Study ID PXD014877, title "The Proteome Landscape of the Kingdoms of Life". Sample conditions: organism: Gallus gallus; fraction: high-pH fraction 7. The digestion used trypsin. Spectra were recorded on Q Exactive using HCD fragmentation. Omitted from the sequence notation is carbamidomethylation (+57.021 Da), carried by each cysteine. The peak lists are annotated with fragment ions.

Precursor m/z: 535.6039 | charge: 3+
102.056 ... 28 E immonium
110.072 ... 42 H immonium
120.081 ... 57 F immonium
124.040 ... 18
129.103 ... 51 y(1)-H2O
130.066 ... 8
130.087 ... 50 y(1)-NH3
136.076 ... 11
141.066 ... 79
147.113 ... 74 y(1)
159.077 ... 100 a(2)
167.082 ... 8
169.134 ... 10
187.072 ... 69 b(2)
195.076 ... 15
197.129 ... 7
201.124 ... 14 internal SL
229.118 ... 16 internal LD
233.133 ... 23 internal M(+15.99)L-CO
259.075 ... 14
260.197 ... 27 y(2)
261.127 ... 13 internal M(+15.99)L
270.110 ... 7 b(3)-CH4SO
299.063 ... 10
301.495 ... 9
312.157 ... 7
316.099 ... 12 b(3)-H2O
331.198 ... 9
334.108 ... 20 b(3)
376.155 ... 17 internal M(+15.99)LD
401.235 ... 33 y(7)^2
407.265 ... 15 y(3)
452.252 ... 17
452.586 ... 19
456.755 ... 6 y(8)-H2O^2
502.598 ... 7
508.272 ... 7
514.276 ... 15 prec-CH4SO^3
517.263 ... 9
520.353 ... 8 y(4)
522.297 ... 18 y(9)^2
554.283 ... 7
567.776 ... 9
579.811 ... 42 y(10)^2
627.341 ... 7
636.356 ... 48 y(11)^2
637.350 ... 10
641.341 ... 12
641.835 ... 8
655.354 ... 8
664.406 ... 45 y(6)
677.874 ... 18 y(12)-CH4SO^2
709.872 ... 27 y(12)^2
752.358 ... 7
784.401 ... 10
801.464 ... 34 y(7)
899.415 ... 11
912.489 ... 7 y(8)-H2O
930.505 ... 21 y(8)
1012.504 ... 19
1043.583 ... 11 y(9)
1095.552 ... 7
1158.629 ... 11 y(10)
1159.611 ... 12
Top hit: GEM(+15.99)LDLQ(+0.98)HGSLFLK
Confidence: 0.99
Modified residues: oxidation on M3 and deamidation on Q7
Formula: C71H113N17O23S
Calculated mass: 1603.7916 Da
Measured neutral mass: 1603.790 Da